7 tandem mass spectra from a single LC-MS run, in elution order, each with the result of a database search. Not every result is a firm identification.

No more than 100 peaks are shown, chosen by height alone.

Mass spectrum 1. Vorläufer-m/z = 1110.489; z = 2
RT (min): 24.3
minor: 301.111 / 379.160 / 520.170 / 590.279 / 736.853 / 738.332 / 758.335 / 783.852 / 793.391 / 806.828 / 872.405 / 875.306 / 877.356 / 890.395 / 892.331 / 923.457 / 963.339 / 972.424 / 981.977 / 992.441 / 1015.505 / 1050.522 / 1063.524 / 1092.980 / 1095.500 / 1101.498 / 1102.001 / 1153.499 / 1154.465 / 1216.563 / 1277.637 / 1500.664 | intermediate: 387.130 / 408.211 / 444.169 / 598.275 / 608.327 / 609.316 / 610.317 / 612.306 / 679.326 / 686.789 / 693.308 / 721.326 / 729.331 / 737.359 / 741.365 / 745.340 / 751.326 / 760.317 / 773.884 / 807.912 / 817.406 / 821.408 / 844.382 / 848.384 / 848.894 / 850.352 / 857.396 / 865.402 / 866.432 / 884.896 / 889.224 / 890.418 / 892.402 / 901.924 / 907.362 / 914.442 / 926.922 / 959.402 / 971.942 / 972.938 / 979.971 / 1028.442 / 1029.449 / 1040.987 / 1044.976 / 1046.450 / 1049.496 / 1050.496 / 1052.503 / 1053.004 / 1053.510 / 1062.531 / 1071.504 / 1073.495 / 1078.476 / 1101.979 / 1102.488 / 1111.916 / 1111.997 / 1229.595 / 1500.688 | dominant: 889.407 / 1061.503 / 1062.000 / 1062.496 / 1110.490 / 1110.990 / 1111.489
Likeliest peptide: YNTEGRVS(ph)PSPSQESLSSSK
Confidence: fairly high, 85%
Other contenders: YNTEGRVSPS(ph)PSQESLSSSK, very low, 15%
The site of the modification is ambiguous.
Intensity explained: 60%
Bond coverage: 8 of 19
Species: Homo sapiens
Annotation (first sequence): 379.160 b3, 408.211 y4, 608.327 y6, 721.326 b6, 737.359 y7, 806.828 b14++, 807.912 y16-H3PO4++, 848.384 y8-NH3, 850.352 b15++, 889.407 b8-H3PO4, 890.418 b8-H3PO4 13C, 971.942 y18++, 979.971 y19-H3PO4++, 1028.442 b19-H2O++, 1049.496 y10, 1050.496 y10 13C, 1061.503 prec-H3PO4++, 1062.000 prec-H3PO4++ 13C, 1062.496 prec-H3PO4++ 13C2, 1073.495 b10-H3PO4, 1101.498 prec-H2O++, 1101.979 prec-NH3++, 1102.001 prec-H2O++ 13C, 1102.488 prec-NH3++ 13C, 1110.490 prec++, 1110.990 prec++ 13C, 1111.489 prec++ 13C2, 1111.997 prec++ 13C3, 1154.465 b10-NH3, 1216.563 y12-NH3

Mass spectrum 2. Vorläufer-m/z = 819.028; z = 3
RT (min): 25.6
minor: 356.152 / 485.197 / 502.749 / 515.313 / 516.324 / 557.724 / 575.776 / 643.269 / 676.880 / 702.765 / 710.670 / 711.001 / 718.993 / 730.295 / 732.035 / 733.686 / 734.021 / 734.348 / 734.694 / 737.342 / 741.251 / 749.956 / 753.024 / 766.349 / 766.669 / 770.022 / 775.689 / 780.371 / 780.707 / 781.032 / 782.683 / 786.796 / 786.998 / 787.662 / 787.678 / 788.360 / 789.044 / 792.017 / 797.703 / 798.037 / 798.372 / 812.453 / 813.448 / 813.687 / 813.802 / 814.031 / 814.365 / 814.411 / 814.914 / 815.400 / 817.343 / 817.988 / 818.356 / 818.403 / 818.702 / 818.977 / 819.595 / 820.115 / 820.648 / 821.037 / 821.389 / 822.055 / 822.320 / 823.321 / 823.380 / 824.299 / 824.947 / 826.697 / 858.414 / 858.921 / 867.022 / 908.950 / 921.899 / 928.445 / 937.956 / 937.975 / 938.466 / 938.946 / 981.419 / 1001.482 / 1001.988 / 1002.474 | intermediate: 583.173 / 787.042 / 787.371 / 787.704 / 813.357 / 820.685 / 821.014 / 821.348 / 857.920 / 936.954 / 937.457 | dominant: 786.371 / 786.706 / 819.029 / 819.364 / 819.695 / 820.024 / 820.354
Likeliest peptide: T(ph)GSQEGTSM(ox)EGSRPAAPAEPGTLK
Confidence: low, 50%
Other contenders: TGS(ph)QEGTSM(ox)EGSRPAAPAEPGTLK, low, 40%
The site of the modification is ambiguous.
Species: Homo sapiens
Annotation (first sequence): 356.152 b4-H3PO4, 485.197 b5-H3PO4, 515.313 y5, 583.173 b5, 643.269 b7-H3PO4, 702.765 b13++, 710.670 y21+++, 711.001 y21+++ 13C, 730.295 b8-H3PO4, 741.251 b7, 786.371 prec-H3PO4+++, 786.706 prec-H3PO4+++ 13C, 786.796 b15++, 787.042 prec-H3PO4+++ 13C2, 787.371 prec-H3PO4+++ 13C3, 812.453 y8, 813.357 prec-NH3+++, 813.687 prec-NH3+++ 13C, 813.802 b16-NH3++, 814.411 y16++, 814.914 y16++ 13C, 819.029 prec+++, 819.364 prec+++ 13C, 819.695 prec+++ 13C2, 820.024 prec+++ 13C3, 822.320 b16++, 857.920 y17++, 858.414 y17++ 13C, 858.921 y17++ 13C2, 921.899 b19-H3PO4++, 928.445 y19-NH3++, 936.954 y19++, 937.457 y19++ 13C, 937.956 y19++ 13C2, 938.466 y19++ 13C3, 1001.482 y20++, 1001.988 y20++ 13C

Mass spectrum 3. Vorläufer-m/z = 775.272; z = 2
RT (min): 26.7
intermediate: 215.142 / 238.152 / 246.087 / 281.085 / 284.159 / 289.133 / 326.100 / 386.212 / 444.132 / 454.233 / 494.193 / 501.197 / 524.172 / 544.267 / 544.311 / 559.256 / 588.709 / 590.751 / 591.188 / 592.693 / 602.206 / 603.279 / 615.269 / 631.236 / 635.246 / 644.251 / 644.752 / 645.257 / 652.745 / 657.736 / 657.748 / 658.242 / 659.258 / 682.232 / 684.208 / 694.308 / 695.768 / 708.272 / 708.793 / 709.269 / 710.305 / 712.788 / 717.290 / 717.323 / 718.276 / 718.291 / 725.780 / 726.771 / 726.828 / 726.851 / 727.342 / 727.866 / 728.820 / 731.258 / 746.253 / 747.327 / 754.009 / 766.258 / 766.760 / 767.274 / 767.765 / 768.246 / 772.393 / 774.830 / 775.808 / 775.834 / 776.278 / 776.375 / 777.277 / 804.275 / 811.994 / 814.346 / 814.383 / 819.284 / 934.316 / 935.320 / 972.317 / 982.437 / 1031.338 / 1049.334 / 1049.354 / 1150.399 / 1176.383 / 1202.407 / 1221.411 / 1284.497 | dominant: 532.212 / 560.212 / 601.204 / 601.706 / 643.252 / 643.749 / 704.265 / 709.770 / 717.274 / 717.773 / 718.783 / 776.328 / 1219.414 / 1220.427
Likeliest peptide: MGGAGGEGSDDDTS(ph)LT
Confidence: fairly high, 85%
Other contenders: MGGAGGEGSDDDT(ph)SLT, very low, 10%
The site of the modification is ambiguous.
Intensity explained: 20%
Bond coverage: 8 of 15
Species: Homo sapiens
Annotation (first sequence): 215.142 y2-H2O, 246.087 b3, 501.197 y4, 560.212 b7, 704.265 b9, 731.258 y6, 766.258 prec-H2O++, 766.760 prec-NH3++, 819.284 b10, 934.316 b11, 935.320 b11 13C, 972.317 y9-H2O, 1031.338 b12-H2O, 1049.354 b12, 1150.399 b13, 1176.383 y11, 1219.414 b14-H3PO4, 1220.427 b14-H3PO4 13C

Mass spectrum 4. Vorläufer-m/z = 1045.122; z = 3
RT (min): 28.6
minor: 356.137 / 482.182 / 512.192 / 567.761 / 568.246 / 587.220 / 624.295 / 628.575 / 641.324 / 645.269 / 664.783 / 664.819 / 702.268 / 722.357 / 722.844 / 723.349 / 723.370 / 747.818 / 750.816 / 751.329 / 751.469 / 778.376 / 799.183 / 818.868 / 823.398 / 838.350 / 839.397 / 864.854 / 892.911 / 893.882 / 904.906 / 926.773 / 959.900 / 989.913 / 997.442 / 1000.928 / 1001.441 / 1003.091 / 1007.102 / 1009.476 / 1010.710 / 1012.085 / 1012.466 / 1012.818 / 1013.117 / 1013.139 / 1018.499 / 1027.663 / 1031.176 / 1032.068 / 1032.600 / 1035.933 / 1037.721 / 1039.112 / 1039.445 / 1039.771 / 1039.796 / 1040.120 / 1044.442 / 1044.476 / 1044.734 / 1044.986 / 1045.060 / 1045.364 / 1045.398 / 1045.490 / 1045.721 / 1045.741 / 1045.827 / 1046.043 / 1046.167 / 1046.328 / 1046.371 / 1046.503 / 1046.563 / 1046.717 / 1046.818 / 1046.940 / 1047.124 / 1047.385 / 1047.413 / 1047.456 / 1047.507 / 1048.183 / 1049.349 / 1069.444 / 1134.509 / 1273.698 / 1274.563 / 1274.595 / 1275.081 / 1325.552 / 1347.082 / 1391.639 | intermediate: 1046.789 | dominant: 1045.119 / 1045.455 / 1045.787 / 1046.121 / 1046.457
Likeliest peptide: SHMSGSPGPGGSNTAPST(ph)PVIGGSDKPGMEEK
Confidence: medium, 65%
Other contenders: SHMSGSPGPGGSNTAPS(ph)TPVIGGSDKPGMEEK, very low, 25%
The site of the modification is ambiguous.
Species: Homo sapiens
Annotation (first sequence): 356.137 b3, 482.182 b5-H2O, 567.761 y11++, 587.220 b6, 624.295 y12++, 664.819 y13-H2O++, 722.357 y14++, 838.350 b9, 904.906 y17++, 1012.466 prec-H3PO4+++, 1039.112 prec-H2O+++, 1039.445 prec-NH3+++, 1039.771 prec-NH3+++ 13C, 1045.119 prec+++, 1045.455 prec+++ 13C, 1134.509 y11, 1325.552 b15

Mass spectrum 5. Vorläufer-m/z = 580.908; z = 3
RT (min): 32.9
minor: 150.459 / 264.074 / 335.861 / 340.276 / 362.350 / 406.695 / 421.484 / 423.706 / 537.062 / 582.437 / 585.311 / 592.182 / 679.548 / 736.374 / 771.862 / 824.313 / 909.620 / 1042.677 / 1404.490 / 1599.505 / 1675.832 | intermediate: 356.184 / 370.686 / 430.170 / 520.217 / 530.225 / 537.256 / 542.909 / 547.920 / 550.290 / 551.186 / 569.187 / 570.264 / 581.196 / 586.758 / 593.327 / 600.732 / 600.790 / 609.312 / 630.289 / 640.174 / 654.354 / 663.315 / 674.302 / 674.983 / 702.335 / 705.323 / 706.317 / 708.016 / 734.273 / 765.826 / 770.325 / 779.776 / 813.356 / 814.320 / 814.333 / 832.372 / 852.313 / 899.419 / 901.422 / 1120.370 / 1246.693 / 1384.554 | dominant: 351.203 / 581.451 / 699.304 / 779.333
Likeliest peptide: LS(ph)NSSLC(cam)SIEEEHR
Confidence: medium, 65%
Other contenders: LSNS(ph)SLC(cam)SIEEEHR, very low, 30%; LSNSS(ph)LC(cam)SIEEEHR, very low, 5%
The site of the modification is ambiguous.
Species: Homo sapiens
Annotation (first sequence): 406.695 y6++, 530.225 y8++, 551.186 b5-H2O, 569.187 b5, 570.264 y4, 586.758 y9++, 630.289 y10++, 699.304 y5, 814.320 y13++, 824.313 b7-H2O, 899.419 y7

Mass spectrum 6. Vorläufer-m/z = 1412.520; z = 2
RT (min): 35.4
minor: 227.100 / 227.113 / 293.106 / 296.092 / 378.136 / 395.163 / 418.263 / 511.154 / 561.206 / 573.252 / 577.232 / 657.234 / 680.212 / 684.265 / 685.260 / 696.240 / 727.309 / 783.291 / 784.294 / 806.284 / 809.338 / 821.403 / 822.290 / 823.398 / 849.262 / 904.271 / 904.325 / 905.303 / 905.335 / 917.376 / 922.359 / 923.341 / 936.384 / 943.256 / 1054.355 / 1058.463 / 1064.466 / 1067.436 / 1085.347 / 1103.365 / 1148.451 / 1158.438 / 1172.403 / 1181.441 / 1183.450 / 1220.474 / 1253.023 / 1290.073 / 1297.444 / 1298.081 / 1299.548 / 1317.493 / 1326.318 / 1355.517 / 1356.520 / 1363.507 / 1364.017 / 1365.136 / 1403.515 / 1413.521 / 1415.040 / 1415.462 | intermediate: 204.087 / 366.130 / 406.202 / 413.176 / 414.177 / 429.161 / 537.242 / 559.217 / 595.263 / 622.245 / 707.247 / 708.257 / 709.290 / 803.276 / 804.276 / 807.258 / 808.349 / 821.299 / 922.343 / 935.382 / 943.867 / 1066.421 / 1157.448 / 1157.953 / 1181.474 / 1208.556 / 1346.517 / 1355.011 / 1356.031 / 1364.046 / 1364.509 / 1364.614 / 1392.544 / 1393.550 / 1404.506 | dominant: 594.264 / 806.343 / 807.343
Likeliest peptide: QNST(ph)PESDYDNTPNDMEPDGMGSSR
Confidence: low, 55%
Other contenders: QNS(ph)TPESDYDNTPNDMEPDGMGSSR, very low, 35%
The site of the modification is ambiguous.
Species: Homo sapiens
Annotation (first sequence): 227.100 int PE, 366.130 int SDY, 406.202 y4, 413.176 b4-H3PO4, 414.177 b4-H3PO4 13C, 429.161 int PESD, 511.154 b4, 537.242 y5, 577.232 y6-NH3, 594.264 y6, 595.263 y6 13C, 684.265 int PNDMEP, 707.247 int PESDYD, 709.290 y7, 806.343 y8, 807.258 b7-NH3, 807.343 y8 13C, 808.349 y8 13C2, 917.376 y9-H2O, 935.382 y9, 936.384 y9 13C, 1066.421 y10, 1085.347 b9-NH3, 1157.448 y21++, 1157.953 y21++ 13C, 1181.441 y11, 1392.544 y13, 1393.550 y13 13C, 1403.515 prec-H2O++, 1415.462 b12-NH3

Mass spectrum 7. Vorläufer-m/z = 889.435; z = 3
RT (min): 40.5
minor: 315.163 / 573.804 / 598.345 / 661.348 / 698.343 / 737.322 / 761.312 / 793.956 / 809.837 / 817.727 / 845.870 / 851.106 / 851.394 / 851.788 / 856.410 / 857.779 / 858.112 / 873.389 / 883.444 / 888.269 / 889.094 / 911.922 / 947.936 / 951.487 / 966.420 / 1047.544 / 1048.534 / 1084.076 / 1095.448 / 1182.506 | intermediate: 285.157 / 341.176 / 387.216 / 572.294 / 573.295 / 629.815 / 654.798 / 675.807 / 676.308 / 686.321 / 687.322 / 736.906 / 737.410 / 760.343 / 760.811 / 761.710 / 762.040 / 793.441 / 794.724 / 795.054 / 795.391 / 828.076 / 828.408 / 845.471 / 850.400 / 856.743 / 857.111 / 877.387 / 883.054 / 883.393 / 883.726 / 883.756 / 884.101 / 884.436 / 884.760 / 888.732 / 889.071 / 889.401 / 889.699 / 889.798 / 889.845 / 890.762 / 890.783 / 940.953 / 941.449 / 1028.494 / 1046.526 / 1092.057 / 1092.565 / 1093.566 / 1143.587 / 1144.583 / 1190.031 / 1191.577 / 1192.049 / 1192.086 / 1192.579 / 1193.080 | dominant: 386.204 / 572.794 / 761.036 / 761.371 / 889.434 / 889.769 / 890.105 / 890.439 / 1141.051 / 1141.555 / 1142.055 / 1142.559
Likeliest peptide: ANVTPQSS(ph)SELRPTTTAALASGVEAK
Confidence: low, 40%
Other contenders: ANVTPQSSS(ph)ELRPTTTAALASGVEAK, very low, 30%; ANVTPQSSSELRPTTT(ph)AALASGVEAK, very low, 10%
The site of the modification is ambiguous.
Annotation (first sequence): 285.157 b3, 315.163 int NVT, 386.204 b4, 572.294 y6-H2O, 661.348 y7, 675.807 b12++, 698.343 b7, 736.906 y15++, 737.410 y15++ 13C, 793.441 y16++, 794.724 y23+++, 795.054 y23+++ 13C, 795.391 y23+++ 13C2, 845.471 y9, 883.444 prec-H2O+++, 883.756 prec-NH3+++, 889.434 prec+++, 889.769 prec+++ 13C, 890.105 prec+++ 13C2, 890.439 prec+++ 13C3, 1028.494 y20++, 1092.057 y22-H3PO4++, 1092.565 y22-H3PO4++ 13C, 1141.051 y22++, 1141.555 y22++ 13C, 1142.055 y22++ 13C2, 1142.559 y22++ 13C3, 1191.577 y23++, 1192.086 y23++ 13C

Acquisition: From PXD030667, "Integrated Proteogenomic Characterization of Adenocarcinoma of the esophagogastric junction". Species of origin: Homo sapiens. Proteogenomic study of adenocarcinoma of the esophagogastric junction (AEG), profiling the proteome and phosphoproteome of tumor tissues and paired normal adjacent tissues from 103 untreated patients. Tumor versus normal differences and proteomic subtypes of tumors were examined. Protease: trypsin. Tandem mass spectra were obtained on autoflex.